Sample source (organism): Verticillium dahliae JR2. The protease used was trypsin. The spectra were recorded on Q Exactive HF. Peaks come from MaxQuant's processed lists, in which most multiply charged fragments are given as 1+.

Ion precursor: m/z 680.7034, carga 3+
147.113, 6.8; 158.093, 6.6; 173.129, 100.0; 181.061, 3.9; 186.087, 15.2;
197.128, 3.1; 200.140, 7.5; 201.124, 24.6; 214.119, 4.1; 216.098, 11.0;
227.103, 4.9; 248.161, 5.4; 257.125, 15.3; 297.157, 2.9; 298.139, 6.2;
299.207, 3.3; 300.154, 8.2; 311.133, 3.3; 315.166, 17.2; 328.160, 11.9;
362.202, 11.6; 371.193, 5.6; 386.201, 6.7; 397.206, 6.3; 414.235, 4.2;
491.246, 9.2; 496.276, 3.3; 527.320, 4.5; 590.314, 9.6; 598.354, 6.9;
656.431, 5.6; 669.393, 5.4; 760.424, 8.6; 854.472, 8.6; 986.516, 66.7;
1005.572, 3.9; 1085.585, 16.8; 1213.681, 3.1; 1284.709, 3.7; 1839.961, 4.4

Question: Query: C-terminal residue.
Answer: It is lysine (K).

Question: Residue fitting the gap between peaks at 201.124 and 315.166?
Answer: Gap 114.042: asparagine (N), residue mass 114.043.

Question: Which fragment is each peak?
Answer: 147.11: y1, 362.20: y3, 491.25: y4, 590.31: y5, 760.42: y7, 986.52: y9, 1085.59: y10, 1213.68: y11, 1284.71: y12, 1839.96: y18, 201.12: b2, 315.17: b3, 386.20: b4, 854.47: y17-H2O^2+, 297.16: b3-H2O, 298.14: b3-NH3, 173.13: a2, 158.09: NA-CO internal, 186.09: NA internal, 197.13: VP internal, 200.14: AK internal, 214.12: VN internal, 216.10: SQ internal, 227.10: PE internal, 257.13: NAA internal, 299.21: AKV internal, 300.15: ALD internal, 328.16: NAAA internal, 371.19: AALD internal, 397.21: VPEA internal, 414.24: DAKV internal, 496.28: PEAVV internal

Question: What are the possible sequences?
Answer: TVNAAALDAKVPEAVVESQK (very high, 99%)